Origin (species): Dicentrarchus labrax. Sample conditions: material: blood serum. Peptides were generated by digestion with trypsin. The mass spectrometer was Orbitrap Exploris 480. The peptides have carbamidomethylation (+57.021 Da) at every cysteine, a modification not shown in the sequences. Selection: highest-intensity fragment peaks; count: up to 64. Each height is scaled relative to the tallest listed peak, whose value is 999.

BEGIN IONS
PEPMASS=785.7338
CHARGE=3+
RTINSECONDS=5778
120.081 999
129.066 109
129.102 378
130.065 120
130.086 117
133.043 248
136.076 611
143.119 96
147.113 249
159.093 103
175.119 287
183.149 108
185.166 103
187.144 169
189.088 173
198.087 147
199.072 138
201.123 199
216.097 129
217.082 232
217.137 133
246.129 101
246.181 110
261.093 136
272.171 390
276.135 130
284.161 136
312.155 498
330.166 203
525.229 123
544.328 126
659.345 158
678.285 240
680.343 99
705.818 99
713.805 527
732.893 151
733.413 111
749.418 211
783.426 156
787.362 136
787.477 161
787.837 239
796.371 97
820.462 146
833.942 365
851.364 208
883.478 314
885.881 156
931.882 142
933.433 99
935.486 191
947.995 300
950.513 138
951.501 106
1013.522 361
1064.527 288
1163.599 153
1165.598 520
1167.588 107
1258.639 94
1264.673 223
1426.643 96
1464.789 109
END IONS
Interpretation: N(deam)TIMEVTTSLVSQYKDQLQR
Estimated probability: 90%
Alternatives: none found
Formula: C100H167N27O36S; Precursor mass error: +0.3 ppm; From protein: Complement C3 (LOC127354389, A0A8C4HN87); Residues: 658-677; Organism: Dicentrarchus labrax; Measured neutral mass: 2354.180 Da; Residues the ladder does not order: N1-T2, S9-L10, S12-Q13, Y14-K15, Q17-Q19
Fragment assignments:
136.076	immonium Y
175.119	y1
189.088	a2
199.072	b2-H2O
217.082	b2
312.155	b3-H2O
330.166	b3
544.328	y4
659.345	y5
732.893	y12 2+
783.426	y13 2+
833.942	y14 2+
883.478	y15 2+
947.995	y16 2+
950.513	y7
1013.522	y17 2+
1165.598	y9
1264.673	y10
1464.789	y12